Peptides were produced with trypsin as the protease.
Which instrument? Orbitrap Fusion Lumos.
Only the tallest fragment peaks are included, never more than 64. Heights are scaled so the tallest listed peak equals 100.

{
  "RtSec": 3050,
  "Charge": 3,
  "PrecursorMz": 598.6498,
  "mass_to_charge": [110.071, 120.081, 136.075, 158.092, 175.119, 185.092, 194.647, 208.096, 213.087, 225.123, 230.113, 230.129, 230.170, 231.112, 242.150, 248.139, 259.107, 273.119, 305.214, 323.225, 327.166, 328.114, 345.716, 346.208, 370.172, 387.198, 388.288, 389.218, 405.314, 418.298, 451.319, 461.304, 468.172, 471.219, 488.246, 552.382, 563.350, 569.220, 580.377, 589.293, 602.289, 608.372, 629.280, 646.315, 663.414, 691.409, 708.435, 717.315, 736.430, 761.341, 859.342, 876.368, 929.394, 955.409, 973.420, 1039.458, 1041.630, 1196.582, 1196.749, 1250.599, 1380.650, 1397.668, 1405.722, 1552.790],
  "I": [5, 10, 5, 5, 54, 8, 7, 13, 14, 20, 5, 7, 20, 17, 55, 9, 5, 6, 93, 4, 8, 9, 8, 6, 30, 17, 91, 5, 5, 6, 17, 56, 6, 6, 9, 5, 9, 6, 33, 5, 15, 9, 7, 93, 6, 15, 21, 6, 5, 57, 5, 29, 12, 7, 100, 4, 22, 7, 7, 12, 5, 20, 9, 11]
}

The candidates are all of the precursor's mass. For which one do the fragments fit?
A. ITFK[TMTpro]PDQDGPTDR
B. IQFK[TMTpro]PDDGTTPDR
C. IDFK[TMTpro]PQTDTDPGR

The answer is B. Match counts for b and y ions: 2 for A, 12 for B and 2 for C.

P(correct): 0.99
Fragment assignments: {"immonium F": 120.081, "y1-NH3": 158.092, "y1": 175.119, "int PD-CO": 185.092, "int PD": 213.087, "b2-NH3": 225.123, "b2": 242.150, "y2-NH3": 273.119, "intact tag": 305.214, "int PDD": 328.114, "y3-NH3": 370.172, "y3": 387.198, "b3": 389.218, "y4-NH3": 471.219, "y4": 488.246, "int FK[TMTpro]-CO": 552.382, "int FK[TMTpro]": 580.377, "y5": 589.293, "y6": 646.315, "int QFK[TMTpro]": 708.435, "y7": 761.341, "y8-NH3": 859.342, "y8": 876.368, "y9-H2O": 955.409, "y9": 973.420, "y10": 1405.722, "y11": 1552.790}